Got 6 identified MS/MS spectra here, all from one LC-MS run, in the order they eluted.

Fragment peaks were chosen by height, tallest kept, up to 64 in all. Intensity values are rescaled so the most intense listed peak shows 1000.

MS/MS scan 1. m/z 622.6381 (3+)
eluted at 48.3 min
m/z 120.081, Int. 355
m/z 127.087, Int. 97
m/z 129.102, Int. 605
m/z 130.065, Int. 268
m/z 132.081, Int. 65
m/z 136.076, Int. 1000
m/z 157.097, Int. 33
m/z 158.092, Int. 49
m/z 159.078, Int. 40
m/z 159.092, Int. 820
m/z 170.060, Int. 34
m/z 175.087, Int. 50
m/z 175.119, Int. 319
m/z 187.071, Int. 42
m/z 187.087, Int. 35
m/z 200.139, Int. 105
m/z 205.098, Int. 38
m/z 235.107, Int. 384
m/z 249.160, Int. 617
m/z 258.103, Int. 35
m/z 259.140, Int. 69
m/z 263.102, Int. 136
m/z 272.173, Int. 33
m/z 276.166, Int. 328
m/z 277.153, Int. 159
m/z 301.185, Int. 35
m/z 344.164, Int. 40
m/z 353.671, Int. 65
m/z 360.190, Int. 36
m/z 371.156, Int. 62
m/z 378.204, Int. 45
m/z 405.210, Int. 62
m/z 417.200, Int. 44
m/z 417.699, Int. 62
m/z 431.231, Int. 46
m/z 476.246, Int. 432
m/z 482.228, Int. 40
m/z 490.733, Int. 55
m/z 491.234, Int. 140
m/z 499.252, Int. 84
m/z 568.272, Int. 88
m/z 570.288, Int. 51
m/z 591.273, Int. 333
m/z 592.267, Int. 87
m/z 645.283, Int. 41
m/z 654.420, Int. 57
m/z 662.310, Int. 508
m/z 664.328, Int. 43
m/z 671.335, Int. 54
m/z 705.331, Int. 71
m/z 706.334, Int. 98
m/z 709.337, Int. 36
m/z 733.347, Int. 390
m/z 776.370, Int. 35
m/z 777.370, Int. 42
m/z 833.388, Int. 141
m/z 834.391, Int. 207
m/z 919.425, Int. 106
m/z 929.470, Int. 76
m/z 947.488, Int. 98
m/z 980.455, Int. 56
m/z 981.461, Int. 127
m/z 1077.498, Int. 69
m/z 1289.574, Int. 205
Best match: YLTAKPDGTWAADAETR, probability 99%
Fragment annotation:
mz,ion
175.119,y1
276.166,y2
405.210,y3
476.246,y4
591.273,y5
662.310,y6
733.347,y7
919.425,y8
1077.498,y10
1289.574,y12
709.337,y13++
277.153,b2
378.204,b3
947.488,b9
158.092,y1-NH3
360.190,b3-H2O
431.231,b4-H2O
929.470,b9-H2O
249.160,a2
159.078,internal GT
187.071,internal AD
200.139,internal AK
301.185,internal TAK
371.156,internal PDGT
136.076,imm Y
159.092,imm W
Probable second peptide in the scan: DFFGAHTYER (2+), giving b2 263.102, y4 568.272, y5 705.331, y6 776.370, y7 833.388, y8 980.455

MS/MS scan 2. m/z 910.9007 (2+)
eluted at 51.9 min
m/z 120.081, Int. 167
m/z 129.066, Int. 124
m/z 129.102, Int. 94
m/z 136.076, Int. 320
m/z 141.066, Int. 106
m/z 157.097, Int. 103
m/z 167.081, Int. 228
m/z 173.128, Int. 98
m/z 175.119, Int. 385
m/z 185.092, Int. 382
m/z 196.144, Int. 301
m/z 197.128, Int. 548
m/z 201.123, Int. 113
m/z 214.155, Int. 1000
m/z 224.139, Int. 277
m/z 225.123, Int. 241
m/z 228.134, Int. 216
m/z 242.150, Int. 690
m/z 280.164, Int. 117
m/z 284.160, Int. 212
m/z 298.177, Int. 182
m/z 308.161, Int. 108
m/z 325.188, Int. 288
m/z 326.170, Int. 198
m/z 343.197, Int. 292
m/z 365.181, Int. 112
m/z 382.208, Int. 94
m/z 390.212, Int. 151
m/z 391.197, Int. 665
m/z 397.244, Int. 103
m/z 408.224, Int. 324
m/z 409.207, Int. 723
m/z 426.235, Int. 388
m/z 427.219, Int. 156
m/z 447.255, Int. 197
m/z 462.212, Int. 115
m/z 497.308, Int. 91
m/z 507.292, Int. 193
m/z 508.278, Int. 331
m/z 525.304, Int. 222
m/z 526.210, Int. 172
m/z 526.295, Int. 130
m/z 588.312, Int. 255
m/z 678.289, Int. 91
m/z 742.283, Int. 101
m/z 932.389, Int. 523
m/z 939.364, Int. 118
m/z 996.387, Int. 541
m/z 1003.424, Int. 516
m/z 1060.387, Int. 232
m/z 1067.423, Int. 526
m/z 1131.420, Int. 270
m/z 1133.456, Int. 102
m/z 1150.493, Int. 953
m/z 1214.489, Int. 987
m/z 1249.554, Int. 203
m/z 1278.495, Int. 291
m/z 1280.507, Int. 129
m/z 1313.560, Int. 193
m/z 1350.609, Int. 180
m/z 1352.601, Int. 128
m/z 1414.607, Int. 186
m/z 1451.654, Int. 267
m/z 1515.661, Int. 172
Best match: QLTTVFAGNM[+15.9949]SETCM[+15.9949]R, probability 90%
Fragment annotation:
mz,ion
175.119,y1
526.210,y4
742.283,y6
1060.387,y9
1131.420,y10
1278.495,y11
242.150,b2
343.197,b3
462.212,y4-CH4SO
678.289,y6-CH4SO
939.364,y8-CH4SO
996.387,y9-CH4SO
1067.423,y10-CH4SO
1214.489,y11-CH4SO
1313.560,y12-CH4SO
1414.607,y13-CH4SO
1515.661,y14-CH4SO
224.139,b2-H2O
225.123,b2-NH3
325.188,b3-H2O
326.170,b3-NH3
426.235,b4-H2O
427.219,b4-NH3
525.304,b5-H2O
214.155,a2
120.081,imm F

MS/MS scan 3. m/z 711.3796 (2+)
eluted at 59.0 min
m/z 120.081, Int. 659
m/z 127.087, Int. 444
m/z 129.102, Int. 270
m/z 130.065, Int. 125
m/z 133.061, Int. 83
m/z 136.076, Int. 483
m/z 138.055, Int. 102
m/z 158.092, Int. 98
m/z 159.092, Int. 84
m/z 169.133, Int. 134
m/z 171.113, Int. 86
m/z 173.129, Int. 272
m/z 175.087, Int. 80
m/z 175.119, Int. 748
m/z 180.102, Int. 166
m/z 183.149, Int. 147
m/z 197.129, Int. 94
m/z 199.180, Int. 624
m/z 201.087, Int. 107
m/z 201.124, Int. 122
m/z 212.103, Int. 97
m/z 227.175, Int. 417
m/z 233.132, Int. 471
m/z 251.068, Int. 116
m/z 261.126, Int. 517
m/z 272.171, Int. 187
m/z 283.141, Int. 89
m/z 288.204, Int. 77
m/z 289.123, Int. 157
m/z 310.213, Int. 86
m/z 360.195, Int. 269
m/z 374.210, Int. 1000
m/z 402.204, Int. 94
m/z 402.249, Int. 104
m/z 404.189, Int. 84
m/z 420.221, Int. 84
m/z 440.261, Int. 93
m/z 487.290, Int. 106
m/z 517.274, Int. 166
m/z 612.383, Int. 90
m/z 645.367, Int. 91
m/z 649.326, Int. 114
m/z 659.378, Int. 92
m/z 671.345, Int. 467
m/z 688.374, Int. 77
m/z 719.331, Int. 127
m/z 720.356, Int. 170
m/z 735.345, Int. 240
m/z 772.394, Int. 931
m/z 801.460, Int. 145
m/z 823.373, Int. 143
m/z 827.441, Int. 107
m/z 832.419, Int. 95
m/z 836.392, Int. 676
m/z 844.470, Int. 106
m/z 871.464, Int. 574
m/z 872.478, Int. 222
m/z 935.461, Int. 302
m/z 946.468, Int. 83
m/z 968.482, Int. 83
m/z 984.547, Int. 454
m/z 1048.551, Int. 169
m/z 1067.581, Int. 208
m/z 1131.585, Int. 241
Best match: LIM[+15.9949]LVTGM[+15.9949]ENIR, probability 99%
Fragment annotation:
mz,ion
175.119,y1
288.204,y2
402.249,y3
735.345,y6
836.392,y7
935.461,y8
1048.551,y9
227.175,b2
374.210,b3
487.290,b4
158.092,y1-NH3
671.345,y6-CH4SO
772.394,y7-CH4SO
871.464,y8-CH4SO
984.547,y9-CH4SO
1131.585,y10-CH4SO
310.213,b3-CH4SO
199.180,a2
360.195,internal M[+15.9949]LV

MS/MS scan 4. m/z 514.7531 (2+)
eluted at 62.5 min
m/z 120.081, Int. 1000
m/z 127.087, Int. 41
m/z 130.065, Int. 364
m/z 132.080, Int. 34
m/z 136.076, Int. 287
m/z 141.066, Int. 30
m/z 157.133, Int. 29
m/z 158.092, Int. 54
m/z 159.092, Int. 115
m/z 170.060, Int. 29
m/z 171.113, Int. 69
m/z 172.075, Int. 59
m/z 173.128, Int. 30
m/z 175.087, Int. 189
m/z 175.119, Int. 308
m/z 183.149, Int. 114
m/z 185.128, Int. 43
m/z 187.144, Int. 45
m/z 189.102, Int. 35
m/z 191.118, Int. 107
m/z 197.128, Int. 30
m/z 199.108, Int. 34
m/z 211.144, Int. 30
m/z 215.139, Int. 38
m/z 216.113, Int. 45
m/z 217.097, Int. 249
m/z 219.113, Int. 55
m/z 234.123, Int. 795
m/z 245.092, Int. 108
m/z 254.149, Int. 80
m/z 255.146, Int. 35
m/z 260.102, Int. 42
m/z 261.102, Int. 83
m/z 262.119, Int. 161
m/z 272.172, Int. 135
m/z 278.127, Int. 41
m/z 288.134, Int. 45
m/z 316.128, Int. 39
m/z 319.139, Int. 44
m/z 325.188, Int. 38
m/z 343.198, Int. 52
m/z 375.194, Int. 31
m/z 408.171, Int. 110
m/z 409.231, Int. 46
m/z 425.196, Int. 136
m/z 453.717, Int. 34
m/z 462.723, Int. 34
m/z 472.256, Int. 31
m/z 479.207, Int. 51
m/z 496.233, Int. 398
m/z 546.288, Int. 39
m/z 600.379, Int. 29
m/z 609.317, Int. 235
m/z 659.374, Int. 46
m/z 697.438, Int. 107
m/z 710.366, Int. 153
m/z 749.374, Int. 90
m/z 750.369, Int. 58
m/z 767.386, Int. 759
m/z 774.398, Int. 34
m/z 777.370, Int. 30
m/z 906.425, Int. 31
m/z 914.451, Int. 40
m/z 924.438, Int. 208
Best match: NFGTLAFCR, probability 90%
Fragment annotation:
mz,ion
175.119,y1
278.127,y2
425.196,y3
496.233,y4
609.317,y5
710.366,y6
767.386,y7
914.451,y8
262.119,b2
319.139,b3
158.092,y1-NH3
261.102,y2-NH3
408.171,y3-NH3
479.207,y4-NH3
749.374,y7-H2O
375.194,y7-H2O++
245.092,b2-NH3
234.123,a2
157.133,internal LA-CO
185.128,internal LA
187.144,internal TL-CO
191.118,internal AF-CO
197.128,internal TL-H2O
215.139,internal TL
219.113,internal AF
343.198,internal GTLA
120.081,imm F

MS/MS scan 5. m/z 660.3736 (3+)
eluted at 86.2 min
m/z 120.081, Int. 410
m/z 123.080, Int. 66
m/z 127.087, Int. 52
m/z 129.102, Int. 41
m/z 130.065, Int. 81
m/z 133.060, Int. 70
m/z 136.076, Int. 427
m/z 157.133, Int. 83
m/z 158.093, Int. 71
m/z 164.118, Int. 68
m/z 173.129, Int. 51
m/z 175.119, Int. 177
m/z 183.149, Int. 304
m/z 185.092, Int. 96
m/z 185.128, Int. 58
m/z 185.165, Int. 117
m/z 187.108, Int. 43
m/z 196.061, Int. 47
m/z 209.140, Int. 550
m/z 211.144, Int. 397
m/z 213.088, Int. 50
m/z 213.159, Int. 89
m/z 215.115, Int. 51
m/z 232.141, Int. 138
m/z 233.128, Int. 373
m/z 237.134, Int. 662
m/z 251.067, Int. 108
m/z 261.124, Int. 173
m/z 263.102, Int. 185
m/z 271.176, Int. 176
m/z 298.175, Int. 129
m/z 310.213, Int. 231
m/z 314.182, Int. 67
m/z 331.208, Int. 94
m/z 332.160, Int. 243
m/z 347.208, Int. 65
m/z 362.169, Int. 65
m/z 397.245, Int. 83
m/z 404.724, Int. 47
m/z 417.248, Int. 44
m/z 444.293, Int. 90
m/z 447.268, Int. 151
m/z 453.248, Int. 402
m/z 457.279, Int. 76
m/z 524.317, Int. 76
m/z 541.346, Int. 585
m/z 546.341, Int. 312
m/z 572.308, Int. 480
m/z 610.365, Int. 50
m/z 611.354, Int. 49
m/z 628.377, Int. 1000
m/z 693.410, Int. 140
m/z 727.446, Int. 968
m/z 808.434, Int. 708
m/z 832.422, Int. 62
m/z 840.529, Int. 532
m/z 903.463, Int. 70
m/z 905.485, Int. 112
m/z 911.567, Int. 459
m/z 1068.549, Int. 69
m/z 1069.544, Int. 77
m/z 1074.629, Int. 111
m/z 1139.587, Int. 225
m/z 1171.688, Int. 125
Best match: HVPIVFDPYAIVSPLVGR, probability 99%
Fragment annotation:
mz,ion
175.119,y1
232.141,y2
331.208,y3
444.293,y4
541.346,y5
271.176,y5++
628.377,y6
727.446,y7
840.529,y8
911.567,y9
1074.629,y10
1171.688,y11
237.134,b2
447.268,b4
546.341,b5
693.410,b6
347.208,b6++
808.434,b7
404.724,b7++
905.485,b8
453.248,b8++
1068.549,b9
1139.587,b10
158.093,y1-NH3
215.115,y2-NH3
314.182,y3-NH3
524.317,y5-NH3
610.365,y6-H2O
611.354,y6-NH3
209.140,a2
157.133,internal AI-CO
183.149,internal PI-CO
185.092,internal SP
185.128,internal AI
185.165,internal IV-CO
187.108,internal VS
211.144,internal PI
213.088,internal DP
213.159,internal IV
233.128,internal PY-CO
261.124,internal PY
263.102,internal FD
298.175,internal SPL
310.213,internal VPI
332.160,internal PYA
362.169,internal VFD
397.245,internal IVSP
457.279,internal PIVF
572.308,internal PIVFD
120.081,imm F
136.076,imm Y
1069.544,b9 M+1

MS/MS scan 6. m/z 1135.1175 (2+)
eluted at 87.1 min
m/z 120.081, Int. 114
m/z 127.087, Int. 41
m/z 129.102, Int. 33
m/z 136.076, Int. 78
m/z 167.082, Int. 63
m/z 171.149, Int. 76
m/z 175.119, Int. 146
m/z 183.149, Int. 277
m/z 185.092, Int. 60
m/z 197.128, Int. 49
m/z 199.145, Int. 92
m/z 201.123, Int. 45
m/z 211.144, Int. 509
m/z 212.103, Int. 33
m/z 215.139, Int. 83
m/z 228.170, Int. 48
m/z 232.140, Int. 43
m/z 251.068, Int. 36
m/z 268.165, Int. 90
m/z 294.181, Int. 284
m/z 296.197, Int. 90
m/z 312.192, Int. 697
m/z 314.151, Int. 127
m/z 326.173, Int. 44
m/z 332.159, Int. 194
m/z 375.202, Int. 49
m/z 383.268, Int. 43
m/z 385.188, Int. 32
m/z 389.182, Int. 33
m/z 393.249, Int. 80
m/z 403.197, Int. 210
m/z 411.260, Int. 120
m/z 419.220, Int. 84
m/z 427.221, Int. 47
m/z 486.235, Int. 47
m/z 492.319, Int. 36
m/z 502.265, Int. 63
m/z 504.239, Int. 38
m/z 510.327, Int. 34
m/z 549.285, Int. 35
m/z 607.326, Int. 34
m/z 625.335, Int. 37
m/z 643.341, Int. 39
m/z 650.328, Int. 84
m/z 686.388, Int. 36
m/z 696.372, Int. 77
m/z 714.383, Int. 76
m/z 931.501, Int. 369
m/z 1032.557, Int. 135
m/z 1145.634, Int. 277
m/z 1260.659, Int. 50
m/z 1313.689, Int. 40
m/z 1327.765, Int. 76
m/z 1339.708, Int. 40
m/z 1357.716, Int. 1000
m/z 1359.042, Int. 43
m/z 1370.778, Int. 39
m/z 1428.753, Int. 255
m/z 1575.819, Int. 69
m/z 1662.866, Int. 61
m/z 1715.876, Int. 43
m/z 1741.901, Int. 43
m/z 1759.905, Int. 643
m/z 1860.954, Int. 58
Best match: VVPLTPSFAPDLTPAITACSLR, probability 90%
Fragment annotation:
mz,ion
175.119,y1
549.285,y5
650.328,y6
931.501,y9
1032.557,y10
1145.634,y11
1260.659,y12
1357.716,y13
1428.753,y14
1575.819,y15
1662.866,y16
1759.905,y17
1860.954,y18
199.145,b2
296.197,b3
510.327,b5
1339.708,y13-H2O
1741.901,y17-H2O
492.319,b5-H2O
171.149,a2
167.082,internal PS-H2O
183.149,internal PL-CO
185.092,internal PS
197.128,internal VP
201.123,internal SL
211.144,internal PL
215.139,internal LT
294.181,internal PLT-H2O
312.192,internal PLT
314.151,internal PSF-H2O
326.173,internal PDL
332.159,internal PSF
389.182,internal ITAC
403.197,internal PSFA
411.260,internal VPLT
427.221,internal PDLT
643.341,internal PLTPSF
120.081,imm F

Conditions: The digest was prepared with trypsin.